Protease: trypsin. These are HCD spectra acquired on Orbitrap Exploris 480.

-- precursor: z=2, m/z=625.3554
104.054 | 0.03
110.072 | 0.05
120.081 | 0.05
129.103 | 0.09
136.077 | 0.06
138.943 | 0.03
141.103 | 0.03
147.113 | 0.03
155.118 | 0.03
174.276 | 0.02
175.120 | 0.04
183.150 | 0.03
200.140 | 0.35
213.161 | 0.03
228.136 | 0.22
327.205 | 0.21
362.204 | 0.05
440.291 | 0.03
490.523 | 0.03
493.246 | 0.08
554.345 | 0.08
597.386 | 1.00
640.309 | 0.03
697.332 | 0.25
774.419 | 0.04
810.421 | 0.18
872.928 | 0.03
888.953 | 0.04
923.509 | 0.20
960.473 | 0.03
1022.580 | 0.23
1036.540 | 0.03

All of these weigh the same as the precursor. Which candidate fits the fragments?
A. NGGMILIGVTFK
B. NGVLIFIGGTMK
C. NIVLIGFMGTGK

The answer is C.

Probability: 0.99
Assignments: 200.140 [a2] | 697.332 [y7] | 1022.580 [y10] | 228.136 [b2] | 327.205 [b3] | 923.509 [y9] | 810.421 [y8] | 129.103 [y1-H2O] | 493.246 [y5] | 362.204 [y4] | 120.081 [immonium F] | 640.309 [y6] | 213.161 [internal IV] | 104.054 [immonium M] | 440.291 [b4] | 147.113 [y1]